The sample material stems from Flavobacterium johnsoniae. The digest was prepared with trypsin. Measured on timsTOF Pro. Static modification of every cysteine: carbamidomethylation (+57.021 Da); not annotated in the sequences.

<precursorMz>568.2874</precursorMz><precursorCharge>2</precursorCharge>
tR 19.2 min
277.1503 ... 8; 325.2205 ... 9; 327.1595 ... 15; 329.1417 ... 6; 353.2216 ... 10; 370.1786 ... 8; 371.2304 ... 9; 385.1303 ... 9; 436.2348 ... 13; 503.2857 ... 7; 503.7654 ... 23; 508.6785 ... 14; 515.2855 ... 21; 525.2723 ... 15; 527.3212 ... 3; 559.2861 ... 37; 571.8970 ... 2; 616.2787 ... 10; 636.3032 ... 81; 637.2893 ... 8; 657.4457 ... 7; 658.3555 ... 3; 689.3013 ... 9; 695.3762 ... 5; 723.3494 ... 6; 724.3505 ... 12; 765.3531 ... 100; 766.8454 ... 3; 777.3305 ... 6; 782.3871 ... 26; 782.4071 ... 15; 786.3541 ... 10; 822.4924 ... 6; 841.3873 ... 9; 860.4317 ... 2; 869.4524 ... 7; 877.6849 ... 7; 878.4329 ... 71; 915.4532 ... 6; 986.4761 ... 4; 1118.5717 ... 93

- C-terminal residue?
  R (arginine).

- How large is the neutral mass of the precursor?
  1134.560 Da, found by subtracting 1.00728 from the m/z and multiplying the difference by 2.

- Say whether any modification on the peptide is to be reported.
  The answer is no.

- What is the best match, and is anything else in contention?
  EKIEAENFR (0.99)

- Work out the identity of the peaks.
  y3 +NFR (436.2348), y5 +AE (636.3032), y6 +E (765.3531), y7 +I (878.4329), y8²⁺ +K (503.7654), b3 +EKI (371.2304), y7-H2O (860.4317), b3-H2O (353.2216), b5-H2O²⁺ (277.1503), parent-H2O²⁺ (559.2861)

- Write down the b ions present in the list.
  b3.